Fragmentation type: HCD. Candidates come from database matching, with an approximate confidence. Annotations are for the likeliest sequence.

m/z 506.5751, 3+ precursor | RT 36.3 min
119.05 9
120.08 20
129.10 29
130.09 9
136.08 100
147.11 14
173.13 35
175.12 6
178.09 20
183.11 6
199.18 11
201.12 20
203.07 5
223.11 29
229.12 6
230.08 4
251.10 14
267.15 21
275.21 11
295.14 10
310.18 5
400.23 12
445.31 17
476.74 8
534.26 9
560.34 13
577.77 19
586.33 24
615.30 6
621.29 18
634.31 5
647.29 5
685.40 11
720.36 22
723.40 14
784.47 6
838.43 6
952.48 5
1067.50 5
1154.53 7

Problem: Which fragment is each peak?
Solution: y1 +K at 147.11, y2 +K at 275.21, y4 +GI at 445.31, y5 +D at 560.34, y6 +Y at 723.40, y7 +D at 838.43, y8^2 +N at 476.74, y9 +D at 1067.50, y9^2 at 534.26, y10 +S at 1154.53, y10^2 at 577.77, y11^2 +L at 634.31, b2 +YS at 251.10, y1-H2O at 129.10, y1-NH3 at 130.09, a2 at 223.11, internal-SL-CO at 173.13, internal-SL-H2O at 183.11, internal-SL at 201.12, internal-SD at 203.07, internal-DN at 230.08, Y immonium at 136.08

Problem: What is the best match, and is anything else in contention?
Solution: YSLSDNDYDGIKK [0.99]

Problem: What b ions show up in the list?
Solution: b2.

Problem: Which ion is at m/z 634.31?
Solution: The identity of the m/z 634.31 peak is y11^2: the last 11 residues (LSDNDYDGIKK), charge 2+.

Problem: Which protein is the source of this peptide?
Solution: BRCA2 and CDKN1A-interacting protein (BCCIP, Q9P287), residues 64 to 76.

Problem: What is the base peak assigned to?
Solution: mz=136.08; ion=Y immonium; description=the immonium ion of tyrosine